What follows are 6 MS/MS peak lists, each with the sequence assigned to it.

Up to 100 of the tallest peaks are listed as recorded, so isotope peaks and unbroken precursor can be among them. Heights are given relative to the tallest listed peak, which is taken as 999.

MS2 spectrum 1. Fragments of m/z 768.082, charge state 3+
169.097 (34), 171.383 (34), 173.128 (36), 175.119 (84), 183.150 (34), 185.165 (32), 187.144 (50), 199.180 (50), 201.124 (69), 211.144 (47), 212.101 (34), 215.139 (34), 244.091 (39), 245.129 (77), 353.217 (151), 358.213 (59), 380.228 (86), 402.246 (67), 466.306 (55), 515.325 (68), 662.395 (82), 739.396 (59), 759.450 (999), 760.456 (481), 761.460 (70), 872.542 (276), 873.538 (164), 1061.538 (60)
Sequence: GVLTIGASDDTADTILPFLLNR - 90%
Modified residues: none | Intensity explained: 87% | Bonds covered: 6 of 21
Peak identities:
mz,ion
175.119,y1
402.246,y3
515.325,y4
662.395,y5
759.450,y6
380.228,y6²⁺
872.542,y7
353.217,b4-H2O
466.306,b5-H2O
183.150,internal-LP-CO
187.144,internal-LT-CO
211.144,internal-LP
215.139,internal-LT
245.129,internal-PF
358.213,internal-LPF
760.456,y6 isotope
761.460,y6 2nd isotope
873.538,y7 isotope

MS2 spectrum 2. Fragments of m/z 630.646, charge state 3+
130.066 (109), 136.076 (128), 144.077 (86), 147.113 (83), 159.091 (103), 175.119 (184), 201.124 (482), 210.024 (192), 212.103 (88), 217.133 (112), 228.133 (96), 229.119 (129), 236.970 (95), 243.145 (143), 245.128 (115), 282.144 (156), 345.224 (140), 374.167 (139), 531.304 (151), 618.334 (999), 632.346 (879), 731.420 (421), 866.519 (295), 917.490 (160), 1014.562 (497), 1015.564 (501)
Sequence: ADQSPFETPWLSWIGR - 90%
Modified residues: none | Intensity explained: 60% | Bonds covered: 7 of 15
Peak identities:
mz,ion
175.119,y1
345.224,y3
531.304,y4
618.334,y5
731.420,y6
917.490,y7
1014.562,y8
201.124,internal-LS
217.133,internal-PF-CO
245.128,internal-PF
159.091,imm W
1015.564,y8 isotope

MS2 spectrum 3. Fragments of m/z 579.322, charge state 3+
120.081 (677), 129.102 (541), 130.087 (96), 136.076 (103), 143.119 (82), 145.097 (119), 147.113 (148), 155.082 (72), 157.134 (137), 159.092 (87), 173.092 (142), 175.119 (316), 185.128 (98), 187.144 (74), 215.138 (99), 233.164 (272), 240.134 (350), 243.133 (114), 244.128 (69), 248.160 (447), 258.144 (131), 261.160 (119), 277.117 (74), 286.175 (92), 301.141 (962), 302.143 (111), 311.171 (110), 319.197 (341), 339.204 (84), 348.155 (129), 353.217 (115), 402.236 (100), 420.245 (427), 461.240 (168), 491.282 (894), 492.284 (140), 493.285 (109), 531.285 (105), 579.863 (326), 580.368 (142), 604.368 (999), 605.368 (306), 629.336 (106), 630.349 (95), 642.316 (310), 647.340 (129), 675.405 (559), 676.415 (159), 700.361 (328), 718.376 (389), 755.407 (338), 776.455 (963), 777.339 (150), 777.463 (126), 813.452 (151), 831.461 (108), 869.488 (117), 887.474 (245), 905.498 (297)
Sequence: EKIFEALETALATATK - 99%
Modified residues: none | Intensity explained: 75% | Bonds covered: 12 of 15
Peak identities:
mz,ion
147.113,y1
248.160,y2
319.197,y3
420.245,y4
491.282,y5
604.368,y6
675.405,y7
776.455,y8
905.498,y9
258.144,b2
647.340,b5
718.376,b6
831.461,b7
531.285,b9²⁺
129.102,y1-H2O
130.087,y1-NH3
402.236,y4-H2O
887.474,y9-H2O
240.134,b2-H2O
353.217,b3-H2O
629.336,b5-H2O
700.361,b6-H2O
813.452,b7-H2O
145.097,internal-TA-CO
155.082,internal-TA-H2O
157.134,internal-AL-CO
173.092,internal-TA
185.128,internal-AL
215.138,internal-LE-CO
233.164,internal-IF-CO
243.133,internal-LE
244.128,internal-ATA
261.160,internal-IF
277.117,internal-FE
286.175,internal-TAL
348.155,internal-FEA
461.240,internal-IFEA
120.081,imm F
492.284,y5 isotope
605.368,y6 isotope
777.463,y8 isotope

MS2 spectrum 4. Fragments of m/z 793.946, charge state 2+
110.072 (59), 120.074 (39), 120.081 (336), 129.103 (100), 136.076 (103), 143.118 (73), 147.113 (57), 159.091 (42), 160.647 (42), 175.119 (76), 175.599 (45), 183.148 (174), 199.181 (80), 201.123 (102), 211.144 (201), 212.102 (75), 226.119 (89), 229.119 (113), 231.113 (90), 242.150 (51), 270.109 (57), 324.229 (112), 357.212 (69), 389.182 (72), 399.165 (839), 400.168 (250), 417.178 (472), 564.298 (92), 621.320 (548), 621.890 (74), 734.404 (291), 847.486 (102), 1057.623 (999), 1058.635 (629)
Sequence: (-17.03)-QGFTLPLLIGGATTSK - 90%
Modified residues: cyclisation to pyroglutamate on the N-terminus | Intensity explained: 80% | Bonds covered: 7 of 15
Peak identities:
mz,ion
147.113,y1
564.298,y6
621.320,y7
734.404,y8
847.486,y9
1057.623,y11
417.178,b4
129.103,y1-H2O
399.165,b4-H2O
389.182,a4
183.148,internal-LP-CO
211.144,internal-LP
324.229,internal-LPL
120.081,imm F
400.168,b4-H2O isotope
1058.635,y11 isotope

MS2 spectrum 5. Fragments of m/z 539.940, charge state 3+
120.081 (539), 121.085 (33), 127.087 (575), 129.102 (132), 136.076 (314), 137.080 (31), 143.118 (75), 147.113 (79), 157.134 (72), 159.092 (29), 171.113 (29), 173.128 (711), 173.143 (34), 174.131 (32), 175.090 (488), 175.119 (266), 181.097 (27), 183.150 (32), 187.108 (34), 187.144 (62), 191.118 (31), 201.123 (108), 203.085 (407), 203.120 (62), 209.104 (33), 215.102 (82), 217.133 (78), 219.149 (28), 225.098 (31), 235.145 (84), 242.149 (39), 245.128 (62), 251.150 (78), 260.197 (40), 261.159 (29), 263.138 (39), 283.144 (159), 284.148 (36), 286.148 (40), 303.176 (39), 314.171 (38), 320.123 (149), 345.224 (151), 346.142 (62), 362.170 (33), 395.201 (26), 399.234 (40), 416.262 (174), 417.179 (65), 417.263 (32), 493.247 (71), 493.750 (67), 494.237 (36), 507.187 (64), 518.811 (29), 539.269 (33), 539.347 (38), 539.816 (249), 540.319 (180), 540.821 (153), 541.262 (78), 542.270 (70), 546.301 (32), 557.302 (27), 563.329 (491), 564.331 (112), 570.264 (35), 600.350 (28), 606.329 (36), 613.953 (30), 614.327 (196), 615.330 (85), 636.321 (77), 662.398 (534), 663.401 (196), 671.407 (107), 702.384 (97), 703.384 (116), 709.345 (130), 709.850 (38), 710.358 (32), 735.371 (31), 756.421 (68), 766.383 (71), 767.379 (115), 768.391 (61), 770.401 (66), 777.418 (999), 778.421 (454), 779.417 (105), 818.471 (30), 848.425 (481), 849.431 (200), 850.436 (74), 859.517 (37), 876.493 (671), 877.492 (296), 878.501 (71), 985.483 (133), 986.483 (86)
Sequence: SLFGDLHAYGPDAVR - 99%
Modified residues: none | Intensity explained: 30% | Bonds covered: 7 of 14
Peak identities:
mz,ion
175.119,y1
345.224,y3
557.302,y5
614.327,y6
848.425,y8
985.483,y9
493.247,y9²⁺
709.345,y13²⁺
201.123,b2
173.128,a2
320.123,internal-FGD
120.081,imm F
136.076,imm Y
121.085,imm F isotope
137.080,imm Y isotope
174.131,a2 isotope
493.750,y9²⁺ isotope
615.330,y6 isotope
709.850,y13²⁺ isotope
710.358,y13²⁺ 2nd isotope
849.431,y8 isotope
850.436,y8 2nd isotope
986.483,y9 isotope

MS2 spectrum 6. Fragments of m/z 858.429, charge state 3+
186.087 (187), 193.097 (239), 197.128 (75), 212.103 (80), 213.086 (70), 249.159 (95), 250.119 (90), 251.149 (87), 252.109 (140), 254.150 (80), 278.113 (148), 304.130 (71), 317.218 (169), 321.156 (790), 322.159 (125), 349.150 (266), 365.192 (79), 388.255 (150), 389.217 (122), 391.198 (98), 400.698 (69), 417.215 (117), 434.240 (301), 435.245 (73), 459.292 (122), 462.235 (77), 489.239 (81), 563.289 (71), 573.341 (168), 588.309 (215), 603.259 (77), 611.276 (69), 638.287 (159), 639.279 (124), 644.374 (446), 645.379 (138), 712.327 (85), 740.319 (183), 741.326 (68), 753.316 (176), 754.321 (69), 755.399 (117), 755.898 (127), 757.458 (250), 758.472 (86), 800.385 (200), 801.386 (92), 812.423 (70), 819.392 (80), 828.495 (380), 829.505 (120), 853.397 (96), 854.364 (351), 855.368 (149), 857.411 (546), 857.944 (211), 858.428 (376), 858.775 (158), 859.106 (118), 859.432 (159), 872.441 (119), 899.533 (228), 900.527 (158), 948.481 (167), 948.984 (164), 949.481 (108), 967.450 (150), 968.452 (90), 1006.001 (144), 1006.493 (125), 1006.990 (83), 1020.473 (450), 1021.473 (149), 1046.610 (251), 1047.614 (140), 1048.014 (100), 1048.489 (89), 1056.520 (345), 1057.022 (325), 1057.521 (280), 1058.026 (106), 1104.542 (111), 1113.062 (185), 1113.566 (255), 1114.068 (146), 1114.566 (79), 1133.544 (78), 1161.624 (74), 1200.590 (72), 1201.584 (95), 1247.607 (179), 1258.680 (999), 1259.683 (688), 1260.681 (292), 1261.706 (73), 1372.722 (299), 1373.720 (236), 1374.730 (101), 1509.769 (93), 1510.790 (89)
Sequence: AGGYLTDGTDLHNPDFAAIANAAGIK - 99%
Modified residues: none | Intensity explained: 63% | Bonds covered: 18 of 25
Peak identities:
mz,ion
317.218,y3
388.255,y4
459.292,y5
573.341,y6
644.374,y7
757.458,y8
828.495,y9
899.533,y10
1046.610,y11
1161.624,y12
1258.680,y13
1372.722,y14
1509.769,y15
755.399,y15²⁺
948.481,y19²⁺
1006.001,y20²⁺
1056.520,y21²⁺
1113.062,y22²⁺
186.087,b3
349.150,b4
462.235,b5
563.289,b6
1048.014,y21-NH3²⁺
1104.542,y22-NH3²⁺
321.156,a4
434.240,a5
858.428,precursor³⁺
212.103,internal-NP
213.086,internal-PD
251.149,internal-LH
252.109,internal-HN
278.113,internal-GGY
365.192,internal-LHN
391.198,internal-GGYL
322.159,a4 isotope
435.245,a5 isotope
645.379,y7 isotope
755.898,y15²⁺ isotope
829.505,y9 isotope
948.984,y19²⁺ isotope
949.481,y19²⁺ 2nd isotope
1047.614,y11 isotope
1057.022,y21²⁺ isotope
1057.521,y21²⁺ 2nd isotope
1058.026,y21²⁺ 3rd isotope
1113.566,y22²⁺ isotope
1114.068,y22²⁺ 2nd isotope
1114.566,y22²⁺ 3rd isotope
1259.683,y13 isotope
1260.681,y13 2nd isotope
1373.720,y14 isotope
1374.730,y14 2nd isotope

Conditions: Peptides were produced with trypsin as the protease. The measurements used Q Exactive HF as the mass spectrometer and HCD for fragmentation.